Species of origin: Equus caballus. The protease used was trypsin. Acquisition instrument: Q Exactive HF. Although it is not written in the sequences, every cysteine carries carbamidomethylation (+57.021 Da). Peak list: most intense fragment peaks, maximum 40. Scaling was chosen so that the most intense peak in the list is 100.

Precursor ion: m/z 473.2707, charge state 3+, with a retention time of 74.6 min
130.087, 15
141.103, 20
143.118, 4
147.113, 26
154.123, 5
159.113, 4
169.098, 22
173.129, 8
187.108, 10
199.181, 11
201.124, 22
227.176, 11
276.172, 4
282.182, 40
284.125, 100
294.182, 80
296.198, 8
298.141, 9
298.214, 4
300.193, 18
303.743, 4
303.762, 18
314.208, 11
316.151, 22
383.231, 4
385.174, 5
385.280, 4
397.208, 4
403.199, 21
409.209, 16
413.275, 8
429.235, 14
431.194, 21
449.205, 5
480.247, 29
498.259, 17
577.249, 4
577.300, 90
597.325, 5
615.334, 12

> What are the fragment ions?
- 147.113: y1
- 294.182: y2
- 409.209: y3
- 480.247: y4
- 577.300: y5
- 187.108: b2
- 300.193: b3
- 413.275: b4
- 615.334: b6
- 130.087: y1-17
- 276.172: y2-18
- 169.098: b2-18
- 282.182: b3-18
- 597.325: b6-18
- 159.113: a2
- 385.280: a4
- 173.129: int. SL-28
- 199.181: int. LL-28
- 201.124: int. SL
- 227.176: int. LL
- 284.125: int. PAD
- 296.198: int. SLL-18
- 298.141: int. LSD-18
- 314.208: int. SLL
- 316.151: int. LSD
- 397.208: int. LPAD
- 429.235: int. LLSD
- 431.194: int. PADF

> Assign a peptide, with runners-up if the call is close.
VSLLSDLLPADFK
Confidence in the match: confident

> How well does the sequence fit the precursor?
The computed m/z is 473.2694; the error is therefore +2.7 ppm.

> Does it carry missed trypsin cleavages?
None were missed.